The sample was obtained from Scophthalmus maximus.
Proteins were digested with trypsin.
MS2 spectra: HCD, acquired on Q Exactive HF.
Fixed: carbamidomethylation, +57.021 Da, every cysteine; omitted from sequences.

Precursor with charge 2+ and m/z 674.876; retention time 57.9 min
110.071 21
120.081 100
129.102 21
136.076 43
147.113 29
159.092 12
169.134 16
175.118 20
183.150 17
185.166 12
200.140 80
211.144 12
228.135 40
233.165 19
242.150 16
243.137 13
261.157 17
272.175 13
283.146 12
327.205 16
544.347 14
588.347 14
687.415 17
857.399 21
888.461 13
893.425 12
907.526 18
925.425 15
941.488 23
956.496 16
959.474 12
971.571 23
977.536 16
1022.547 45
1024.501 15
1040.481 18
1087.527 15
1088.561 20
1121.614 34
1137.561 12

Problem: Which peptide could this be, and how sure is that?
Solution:
1. NLVDSYIGIINK (very high, 99%)

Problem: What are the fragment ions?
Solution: {"129.102": "y1-H2O", "136.076": "imm(Y)", "147.113": "y1", "200.140": "a2", "228.135": "b2", "261.157": "y2", "327.205": "b3", "544.347": "y5", "907.526": "y8", "1022.547": "y9", "1121.614": "y10"}

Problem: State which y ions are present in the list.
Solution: y1, y2, y5, y8, y9 and y10.

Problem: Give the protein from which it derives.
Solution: Dynamin-2 (dnm2a, A0A8D3BNM1), residues 675 to 686 (not unique: other genes encoding it, 2).